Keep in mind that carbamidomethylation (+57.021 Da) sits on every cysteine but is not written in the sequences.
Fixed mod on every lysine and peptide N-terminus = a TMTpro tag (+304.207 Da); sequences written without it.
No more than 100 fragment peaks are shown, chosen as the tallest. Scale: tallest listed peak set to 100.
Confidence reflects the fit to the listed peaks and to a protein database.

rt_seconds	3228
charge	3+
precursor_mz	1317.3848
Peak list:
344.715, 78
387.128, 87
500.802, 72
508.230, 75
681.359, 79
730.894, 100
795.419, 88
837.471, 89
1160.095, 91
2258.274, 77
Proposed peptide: VFHLQAACEVQVSALSSAGGTENLILLEQEK, probability 0.60
Identified fragments:
837.471: y(4)
344.715: b(3)++
500.802: b(6)++

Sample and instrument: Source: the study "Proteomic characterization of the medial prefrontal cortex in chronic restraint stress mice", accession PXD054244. The sample under study is from Mus musculus. Sample details: material: medial prefrontal cortex. Enzyme used for proteolysis: trypsin. Instrument for these spectra: Orbitrap Fusion Lumos.